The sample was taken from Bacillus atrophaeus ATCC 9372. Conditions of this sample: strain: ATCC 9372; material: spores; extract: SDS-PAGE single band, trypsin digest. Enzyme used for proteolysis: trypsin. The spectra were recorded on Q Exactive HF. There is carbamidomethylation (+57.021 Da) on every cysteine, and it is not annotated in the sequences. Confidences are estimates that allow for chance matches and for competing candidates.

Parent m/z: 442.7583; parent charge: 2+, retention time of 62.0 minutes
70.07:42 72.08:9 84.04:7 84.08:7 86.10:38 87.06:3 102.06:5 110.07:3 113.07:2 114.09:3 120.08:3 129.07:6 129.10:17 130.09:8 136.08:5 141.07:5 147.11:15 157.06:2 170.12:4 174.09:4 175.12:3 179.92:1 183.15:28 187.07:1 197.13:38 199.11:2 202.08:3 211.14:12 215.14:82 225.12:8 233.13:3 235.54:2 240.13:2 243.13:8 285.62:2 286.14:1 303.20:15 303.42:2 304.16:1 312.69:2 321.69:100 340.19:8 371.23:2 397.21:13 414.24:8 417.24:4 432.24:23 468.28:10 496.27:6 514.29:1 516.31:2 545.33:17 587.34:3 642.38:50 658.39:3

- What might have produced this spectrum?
  ELPIEGVK
Est. probability: 99%

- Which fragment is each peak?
  321.69 y(6)++, 215.14 a(2), 642.38 y(6), 70.07 imm P, 86.10 imm L/I, 183.15 internal-LP-CO, 432.24 y(4), 545.33 y(5), 129.10 y(1)-H2O, 303.20 y(3), 147.11 y(1), 397.21 internal-PIEG, 211.14 internal-LP, 72.08 imm V, 414.24 y(4)-H2O, 243.13 b(2), 340.19 b(3), 225.12 b(2)-H2O, 130.09 y(1)-NH3, 84.04 imm E-H2O, 84.08 imm K-NH3, 496.27 internal-PIEGV, 102.06 a(1), 312.69 y(6)-H2O++, 286.14 internal-EGV, 187.07 internal-EG

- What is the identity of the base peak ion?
  m/z 321.69 = y(6)++; the last 6 residues (PIEGVK), charge 2+.

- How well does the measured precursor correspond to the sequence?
  Calculated m/z: 442.7580; error: +0.6 ppm.

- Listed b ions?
  b2 and b3.